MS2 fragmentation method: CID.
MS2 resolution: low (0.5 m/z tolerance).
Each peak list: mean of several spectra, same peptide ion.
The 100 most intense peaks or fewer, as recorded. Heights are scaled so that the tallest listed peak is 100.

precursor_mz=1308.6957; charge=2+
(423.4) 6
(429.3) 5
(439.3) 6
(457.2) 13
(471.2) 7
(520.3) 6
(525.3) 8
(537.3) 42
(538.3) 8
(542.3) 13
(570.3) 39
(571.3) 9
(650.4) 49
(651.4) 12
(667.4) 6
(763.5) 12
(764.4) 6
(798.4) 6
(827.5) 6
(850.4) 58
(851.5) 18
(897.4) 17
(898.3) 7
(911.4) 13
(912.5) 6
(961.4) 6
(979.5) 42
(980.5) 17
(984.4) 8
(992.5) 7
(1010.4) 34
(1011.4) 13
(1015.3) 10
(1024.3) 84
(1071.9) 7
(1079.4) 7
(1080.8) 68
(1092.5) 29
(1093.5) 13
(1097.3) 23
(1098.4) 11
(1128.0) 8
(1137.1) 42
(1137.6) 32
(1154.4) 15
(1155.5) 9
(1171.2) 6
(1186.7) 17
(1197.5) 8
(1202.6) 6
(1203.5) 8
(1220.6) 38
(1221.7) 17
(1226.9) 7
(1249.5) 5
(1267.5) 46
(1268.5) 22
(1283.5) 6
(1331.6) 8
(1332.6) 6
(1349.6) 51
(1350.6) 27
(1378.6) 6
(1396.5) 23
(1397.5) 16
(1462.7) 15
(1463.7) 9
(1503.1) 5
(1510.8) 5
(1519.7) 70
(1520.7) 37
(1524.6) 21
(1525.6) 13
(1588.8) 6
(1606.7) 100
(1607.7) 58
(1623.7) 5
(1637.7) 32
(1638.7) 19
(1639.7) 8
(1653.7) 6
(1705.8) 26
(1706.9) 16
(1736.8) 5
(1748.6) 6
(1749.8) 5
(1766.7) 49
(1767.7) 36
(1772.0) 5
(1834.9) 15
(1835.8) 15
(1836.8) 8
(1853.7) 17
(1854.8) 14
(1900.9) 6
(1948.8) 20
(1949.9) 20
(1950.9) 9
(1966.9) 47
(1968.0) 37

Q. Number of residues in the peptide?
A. Peptide length = 23 residues.

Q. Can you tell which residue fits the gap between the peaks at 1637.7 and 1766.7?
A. Peak-to-peak difference 129.0; matches glutamate (E), residue mass 129.0.

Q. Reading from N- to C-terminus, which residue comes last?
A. Lysine (K).

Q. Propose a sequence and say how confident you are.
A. {"MLVLLPDEVSGLEQLESIINFEK": 0.99}

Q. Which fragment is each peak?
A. a4 = 429.3 | b4-H2O = 439.3 | b4 = 457.2 | y4 = 537.3 | y4 isotope = 538.3 | a5 = 542.3 | b5 = 570.3 | b5 isotope = 571.3 | y5 = 650.4 | y5 isotope = 651.4 | b6 = 667.4 | y6 = 763.5 | y7 = 850.4 | y7 isotope = 851.5 | b8 = 911.4 | b8 isotope = 912.5 | y8-H2O = 961.4 | y8 = 979.5 | y8 isotope = 980.5 | b9-H2O = 992.5 | b9 = 1010.4 | b9 isotope = 1011.4 | y18^2+ = 1024.3 | b10-H2O = 1079.4 | y19^2+ = 1080.8 | y9 = 1092.5 | y9 isotope = 1093.5 | y20-H2O^2+ = 1128.0 | y20^2+ = 1137.1 | b11 = 1154.4 | b11 isotope = 1155.5 | y21^2+ = 1186.7 | y10-H2O = 1202.6 | y10-NH3 = 1203.5 | y10 = 1220.6 | y10 isotope = 1221.7 | b12-H2O = 1249.5 | b12 = 1267.5 | b12 isotope = 1268.5 | y11-H2O = 1331.6 | y11 = 1349.6 | y11 isotope = 1350.6 | b13-H2O = 1378.6 | b13 = 1396.5 | b13 isotope = 1397.5 | y12 = 1462.7 | y12 isotope = 1463.7 | y13 = 1519.7 | y13 isotope = 1520.7 | b14 = 1524.6 | b14 isotope = 1525.6 | y14-H2O = 1588.8 | y14 = 1606.7 | y14 isotope = 1607.7 | b15 = 1637.7 | b15 isotope = 1638.7 | y15 = 1705.8 | y15 isotope = 1706.9 | b16 = 1766.7 | b16 isotope = 1767.7 | y16 = 1834.9 | y16 isotope = 1835.8 | b18 = 1966.9 | b18 isotope = 1968.0

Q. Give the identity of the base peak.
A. m/z 1606.7 is assigned as y14, that is, the last 14 residues (SGLEQLESIINFEK), charge 1+.

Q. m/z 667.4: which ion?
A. The peak at m/z 667.4 is assigned to b6, which represents the first 6 residues (MLVLLP), charge 1+.

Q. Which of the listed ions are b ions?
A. b4, b5, b6, b8, b9, b11, b12, b13, b14, b15, b16 and b18.

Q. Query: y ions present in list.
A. y4, y5, y6, y7, y8, y9, y10, y11, y12, y13, y14, y15, y16, y18, y19, y20 and y21.